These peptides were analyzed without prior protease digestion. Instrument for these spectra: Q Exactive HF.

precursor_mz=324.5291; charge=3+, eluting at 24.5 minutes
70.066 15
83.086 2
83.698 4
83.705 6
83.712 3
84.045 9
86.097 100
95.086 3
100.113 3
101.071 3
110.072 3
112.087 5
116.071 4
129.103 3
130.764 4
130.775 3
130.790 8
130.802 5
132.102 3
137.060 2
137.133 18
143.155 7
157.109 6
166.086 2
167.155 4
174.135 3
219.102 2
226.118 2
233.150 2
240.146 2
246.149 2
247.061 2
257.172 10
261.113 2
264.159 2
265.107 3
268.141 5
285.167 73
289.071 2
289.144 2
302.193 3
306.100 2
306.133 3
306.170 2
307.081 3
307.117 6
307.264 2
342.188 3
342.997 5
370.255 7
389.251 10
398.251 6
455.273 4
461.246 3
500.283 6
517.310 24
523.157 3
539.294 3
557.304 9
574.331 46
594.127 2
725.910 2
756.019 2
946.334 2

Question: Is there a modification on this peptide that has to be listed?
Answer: No.

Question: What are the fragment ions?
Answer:
  132.102 y1+
  233.150 y2+
  389.251 y3+
  517.310 y4+
  574.331 y5+
  285.167 b2+
  398.251 b3+
  455.273 b4+
  500.283 y4-NH3+
  557.304 y5-NH3+
  268.141 b2-NH3+
  257.172 a2+
  370.255 a3+
  342.188 int GQR
  84.045 immonium Q-NH3
  86.097 immonium L/I
  101.071 immonium Q
  112.087 immonium R-NH3

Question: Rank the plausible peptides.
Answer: RQIGQRTI
Reliability: 99%
Runners-up: none

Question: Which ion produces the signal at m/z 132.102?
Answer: m/z 132.102 is due to y1+, that is, the last residue (I), charge 1+.

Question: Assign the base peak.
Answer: The annotation at m/z 86.097 is immonium L/I, which stands for the immonium ion of leucine or isoleucine.

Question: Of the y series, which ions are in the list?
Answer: y1, y2, y3, y4 and y5.

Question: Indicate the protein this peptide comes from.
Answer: Cytochrome c oxidase subunit 7A2, mitochondrial (COX7A2, P14406), residues 9 to 16.